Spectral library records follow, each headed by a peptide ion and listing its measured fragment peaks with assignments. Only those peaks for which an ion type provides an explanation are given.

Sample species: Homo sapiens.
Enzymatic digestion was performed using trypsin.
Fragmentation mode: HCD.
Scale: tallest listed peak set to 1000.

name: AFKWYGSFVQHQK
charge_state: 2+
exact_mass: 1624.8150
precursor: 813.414
Mass	height	annotation
1351.664	38	b11
1279.620	530	y10
1262.598	89	y10-NH3
1261.616	34	y10-H2O
1093.544	620	y9
1076.529	33	y9-NH3
930.482	390	y8
913.451	29	y8-NH3
873.457	44	y7
804.903	36	precursor-NH3++
786.428	30	y6
704.360	159	y11++
696.355	135	b5
639.357	90	y5
631.314	29	y10-H2O++
540.293	46	y4
533.288	401	b4
523.263	89	y4-NH3
522.275	29	y4-H2O
515.278	89	b4-H2O
505.296	31	a4
412.231	276	y3
347.208	110	b3
276.171	112	int(FK)
275.171	91	y2
266.125	112	int(QH)
258.145	45	y2-NH3
257.160	40	y2-H2O
219.114	34	b2
191.118	139	a2
159.091	32	imm. W
136.076	13	imm. Y
129.102	1000	y1-H2O
120.081	107	imm. F
110.072	78	imm. H
Confidence in the match: almost certain

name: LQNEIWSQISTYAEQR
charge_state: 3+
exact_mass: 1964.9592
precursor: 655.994
Mass	height	annotation
1182.580	49	y10
1095.545	36	y9
999.489	91	b8
982.470	46	b8-NH3
967.484	259	y8
871.435	63	b7
854.400	1000	y7
836.392	63	y7-H2O
784.398	91	b6
767.368	409	y6
666.321	406	y5
598.320	192	b5
581.291	59	b5-NH3
570.326	50	a5
503.257	333	y4
485.236	234	b4
468.207	66	b4-NH3
457.240	38	a4
432.221	111	y3
402.178	46	int(WSQ)
372.151	48	int(QNE)
357.177	169	int(NEI)
356.193	35	b3
339.166	39	b3-NH3
329.182	41	int(SQI)
303.178	189	y2
286.152	59	y2-NH3
244.093	127	int(NE)
242.150	190	b2
235.108	36	int(YA)
226.082	32	int(NE-H2O)
225.123	57	b2-NH3
216.098	160	int(SQ)
214.155	39	a2
201.124	50	int(IS)
175.119	166	y1
173.129	49	int(IS-CO)
159.092	304	imm. W
136.076	213	imm. Y
101.072	116	imm. Q
Confidence in the match: almost certain

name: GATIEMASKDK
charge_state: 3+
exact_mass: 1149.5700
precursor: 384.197
Mass	height	annotation
808.388	510	y7
790.383	82	y7-H2O
679.345	264	y6
585.270	71	b6-H2O
548.305	242	y5
538.281	40	y10-H2O++
511.766	574	y9++
477.267	171	y4
461.239	345	y8++
454.233	102	b5-H2O
404.697	249	y7++
395.692	389	y7-H2O++
378.194	1000	precursor-H2O+++
344.183	40	int(TIE)
341.512	119	y9+++
274.656	68	y5++
262.141	36	y2
243.135	42	int(IE)
239.139	33	y4++
230.114	35	b3
215.139	261	int(TI)
197.129	33	int(TI-H2O)
187.144	619	int(TI-CO)
147.113	73	y1
129.102	93	y1-H2O
129.066	233	b2
Confidence in the match: almost certain